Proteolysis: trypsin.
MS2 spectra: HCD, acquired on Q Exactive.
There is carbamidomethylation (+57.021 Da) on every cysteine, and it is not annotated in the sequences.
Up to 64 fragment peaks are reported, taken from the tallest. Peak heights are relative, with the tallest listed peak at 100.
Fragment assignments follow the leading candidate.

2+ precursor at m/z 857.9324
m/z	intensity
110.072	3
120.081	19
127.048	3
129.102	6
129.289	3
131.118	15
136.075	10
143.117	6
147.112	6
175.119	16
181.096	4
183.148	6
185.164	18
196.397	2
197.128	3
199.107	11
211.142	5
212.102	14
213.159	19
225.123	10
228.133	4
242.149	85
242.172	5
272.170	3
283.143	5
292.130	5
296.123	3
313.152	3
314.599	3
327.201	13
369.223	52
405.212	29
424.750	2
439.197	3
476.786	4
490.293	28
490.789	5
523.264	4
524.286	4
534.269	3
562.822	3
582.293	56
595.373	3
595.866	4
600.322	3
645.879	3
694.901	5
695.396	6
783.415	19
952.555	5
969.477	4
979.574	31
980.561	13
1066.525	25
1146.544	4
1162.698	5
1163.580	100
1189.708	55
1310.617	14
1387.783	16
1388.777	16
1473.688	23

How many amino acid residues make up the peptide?
Length: 14 residues.

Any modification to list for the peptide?
No, nothing to report.

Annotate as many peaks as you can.
1163.580 (y10), 242.149 (b2), 582.293 (y10²⁺), 405.212 (b3), 1066.525 (y9), 120.081 (imm. F), 783.415 (y6), 175.119 (y1), 225.123 (b2-NH3), 136.075 (imm. Y), 292.130 (internal QY), 969.477 (y8), 1146.544 (y10-NH3), 523.264 (y4), 534.269 (b4-H2O), 439.197 (internal QYF)

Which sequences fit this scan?
IQYFPPADLFANYR (confidence 99%)